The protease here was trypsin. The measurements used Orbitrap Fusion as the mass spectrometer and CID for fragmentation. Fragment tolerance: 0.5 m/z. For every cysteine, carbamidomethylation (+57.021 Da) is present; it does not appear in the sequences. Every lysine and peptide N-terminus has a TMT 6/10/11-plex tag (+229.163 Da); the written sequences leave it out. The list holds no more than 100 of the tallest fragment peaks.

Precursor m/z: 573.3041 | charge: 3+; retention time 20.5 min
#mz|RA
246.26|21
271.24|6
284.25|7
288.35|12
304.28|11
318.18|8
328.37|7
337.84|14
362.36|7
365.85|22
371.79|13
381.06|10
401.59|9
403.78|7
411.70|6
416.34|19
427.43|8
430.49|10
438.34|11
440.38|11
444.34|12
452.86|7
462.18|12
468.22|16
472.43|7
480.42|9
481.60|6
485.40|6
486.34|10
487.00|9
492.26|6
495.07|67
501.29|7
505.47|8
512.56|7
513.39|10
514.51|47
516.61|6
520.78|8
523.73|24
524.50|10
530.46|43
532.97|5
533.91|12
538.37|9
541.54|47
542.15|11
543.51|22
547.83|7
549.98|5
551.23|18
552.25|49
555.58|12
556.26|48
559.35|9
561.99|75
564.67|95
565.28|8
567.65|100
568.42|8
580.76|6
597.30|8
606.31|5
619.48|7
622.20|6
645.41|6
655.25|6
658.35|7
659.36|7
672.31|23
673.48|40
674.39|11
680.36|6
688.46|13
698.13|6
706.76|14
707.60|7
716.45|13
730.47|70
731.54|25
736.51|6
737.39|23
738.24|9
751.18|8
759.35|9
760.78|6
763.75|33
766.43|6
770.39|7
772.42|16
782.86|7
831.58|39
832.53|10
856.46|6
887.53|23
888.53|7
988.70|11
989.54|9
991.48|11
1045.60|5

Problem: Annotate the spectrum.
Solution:
- 288.35: y2+
- 462.18: y4+
- 673.48: y6+
- 730.47: y7+
- 365.85: y7++
- 831.58: y8+
- 416.34: y8++
- 480.42: y9++
- 430.49: b2+
- 645.41: b5+
- 759.35: b6+
- 887.53: b7+
- 988.70: b8+
- 495.07: b8++
- 1045.60: b9+
- 523.73: b9++
- 772.42: b14++
- 271.24: y2-NH3+
- 559.35: y5-NH3+
- 513.39: b3-H2O+
- 514.51: b9-H2O++
- 763.75: b14-H2O++
- 444.34: b7++ or y4-H2O+
- 567.65: prec-H2O+++
- 674.39: y6+ isotope
- 731.54: y7+ isotope
- 832.53: y8+ isotope
- 888.53: b7+ isotope
- 989.54: b8+ isotope

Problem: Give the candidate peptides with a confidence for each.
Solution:
1. VTTGGNQTGPNSSIR (prob. 99%)

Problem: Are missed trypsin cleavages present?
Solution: Zero.